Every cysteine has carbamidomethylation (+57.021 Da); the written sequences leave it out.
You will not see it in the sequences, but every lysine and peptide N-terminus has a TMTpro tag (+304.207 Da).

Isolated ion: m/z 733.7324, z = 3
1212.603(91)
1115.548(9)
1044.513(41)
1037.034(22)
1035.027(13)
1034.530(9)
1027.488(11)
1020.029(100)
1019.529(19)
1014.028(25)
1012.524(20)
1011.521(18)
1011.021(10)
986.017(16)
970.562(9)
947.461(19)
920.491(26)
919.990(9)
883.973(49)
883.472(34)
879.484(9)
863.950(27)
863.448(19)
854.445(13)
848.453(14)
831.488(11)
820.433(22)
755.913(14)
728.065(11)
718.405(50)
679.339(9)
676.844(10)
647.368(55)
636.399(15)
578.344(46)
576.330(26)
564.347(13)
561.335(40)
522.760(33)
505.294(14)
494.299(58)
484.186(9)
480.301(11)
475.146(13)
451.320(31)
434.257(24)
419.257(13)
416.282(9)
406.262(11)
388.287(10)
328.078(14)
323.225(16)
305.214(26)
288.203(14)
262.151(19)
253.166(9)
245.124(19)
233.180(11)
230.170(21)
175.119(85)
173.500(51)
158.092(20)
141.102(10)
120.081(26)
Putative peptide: EAAAALRPAPPCESLVSR
How sure: very strong
Not ruled out: n/a
PTMs: only the fixed ones
Monoisotopic mass: 2198.1802 Da
Bond coverage: 15 of 17
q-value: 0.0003
From protein: Zinc finger ZZ-type and EF-hand domain containing 1 (Zzef1, D3ZG78)
Residues: 58-75
Stretches of unproven order: P11-E13
Peaks accounted for: 158.092 [y1-NH3], 175.119 [y1], 245.124 [y2-NH3], 262.151 [y2], 305.214 [intact tag], 406.262 [a1], 434.257 [b1], 484.186 [internal PPCE], 494.299 [b7(2+)], 505.294 [b2], 522.760 [y9(2+)], 561.335 [y5], 576.330 [b3], 578.344 [b9(2+)], 647.368 [b4], 718.405 [b5], 728.065 [p-NH3(3+)], 831.488 [b6], 854.445 [b14-H2O(2+)], 863.448 [b14(2+)], 863.950 [b14(2+) iso1], 883.472 [y17(2+)], 883.973 [y17(2+) iso1], 919.990 [b15(2+)], 947.461 [y8], 970.562 [b7-NH3], 1027.488 [y9-NH3], 1044.513 [y9], 1115.548 [y10], 1212.603 [y11]

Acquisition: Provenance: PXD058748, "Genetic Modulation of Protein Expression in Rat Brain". Sample species: Rattus norvegicus. Recorded for this sample: material: whole brain. Proteolytic enzyme: trypsin. The spectra come from Orbitrap Fusion, and fragmentation was by HCD.